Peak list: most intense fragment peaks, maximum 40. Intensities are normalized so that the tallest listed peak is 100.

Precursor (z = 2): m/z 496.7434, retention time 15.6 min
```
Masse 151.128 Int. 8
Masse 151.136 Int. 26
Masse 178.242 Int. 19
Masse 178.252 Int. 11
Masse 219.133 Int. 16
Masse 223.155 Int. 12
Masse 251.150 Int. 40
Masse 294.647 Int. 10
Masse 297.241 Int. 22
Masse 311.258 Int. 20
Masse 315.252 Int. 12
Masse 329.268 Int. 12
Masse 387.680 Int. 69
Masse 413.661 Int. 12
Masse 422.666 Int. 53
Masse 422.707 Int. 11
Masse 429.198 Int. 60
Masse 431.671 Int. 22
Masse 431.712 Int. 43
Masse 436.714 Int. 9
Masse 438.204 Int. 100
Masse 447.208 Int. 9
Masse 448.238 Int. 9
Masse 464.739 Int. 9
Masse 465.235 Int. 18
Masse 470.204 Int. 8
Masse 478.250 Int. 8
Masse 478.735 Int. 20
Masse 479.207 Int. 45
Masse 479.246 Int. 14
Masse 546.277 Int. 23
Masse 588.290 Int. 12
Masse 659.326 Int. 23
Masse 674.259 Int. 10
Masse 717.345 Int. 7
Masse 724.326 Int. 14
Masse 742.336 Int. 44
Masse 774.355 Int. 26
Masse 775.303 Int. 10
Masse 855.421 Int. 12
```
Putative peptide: HLAEHADTV 99%
Molecular formula: C42H65N13O15 | Monoisotopic mass: 991.4723 Da | Share of listed intensity explained: 48% | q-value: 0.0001 | Protein: Gamma-tubulin complex component 2 (TUBGCP2, Q9BSJ2) | Organism: Homo sapiens | Precursor neutral mass: 991.472 Da | Stretches of unproven order: A3-H5
Explained peaks:
y2	219.13
a2	223.16
b2	251.15
b5++	294.65
b7++	387.68
b8-H2O++	429.20
b8++	438.20
b5	588.29
b6	659.33
y7-H2O	724.33
y7	742.34
b7	774.36
y8	855.42

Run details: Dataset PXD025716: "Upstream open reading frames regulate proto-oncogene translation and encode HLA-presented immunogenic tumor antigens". Species sampled: Homo sapiens. Recorded for this sample: material: CD34-enriched hematopoietic progenitor cells from mobilized blood; clinical group: benign (no hematological malignancy); extract: HLA class I peptides (W6/32 immunoaffinity); method: nano-LC-MS/MS, Orbitrap Fusion Lumos, CID, positive. No digest: the peptides were measured without adding a protease. The method of fragmentation was CID.